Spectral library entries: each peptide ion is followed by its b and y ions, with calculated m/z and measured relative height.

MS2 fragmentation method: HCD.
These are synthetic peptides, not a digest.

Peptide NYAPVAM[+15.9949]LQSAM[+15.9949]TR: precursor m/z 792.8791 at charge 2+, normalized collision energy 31
175.119 7 y1
276.167 7 y2
278.114 100 b2
349.151 84 b3
423.202 4 y3
446.203 3 b4
494.239 9 y4
520.747 3 y9^2+
581.271 28 y5
618.807 98 y11^2+
654.326 24 y12^2+
709.330 27 y6
822.414 33 y7
969.449 19 y8
1040.486 41 y9
1139.555 10 y10
1236.608 82 y11
1307.645 7 y12

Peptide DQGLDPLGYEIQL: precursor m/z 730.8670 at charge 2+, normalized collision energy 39
132.102 46 y1
244.093 100 b2
260.160 48 y2
301.114 95 b3
373.245 4 y3
414.198 17 b4
529.225 26 b5
626.278 10 b6
739.362 17 b7
796.384 38 b8
959.447 18 b9
1088.490 12 b10

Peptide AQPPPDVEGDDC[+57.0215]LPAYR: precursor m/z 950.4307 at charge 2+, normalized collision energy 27
175.119 1 y1
200.103 3 b2
297.156 1 b3
394.208 1 b4
409.219 1 y3
506.272 2 y4
705.357 1 b7
753.830 3 y13^2+
779.387 1 y6
802.357 13 y14^2+
850.883 100 y15^2+
894.414 1 y7
1009.441 1 y8
1066.462 1 y9
1195.505 2 y10
1294.573 1 y11
1409.600 1 y12
1506.653 3 y13
1603.706 2 y14
1700.758 2 y15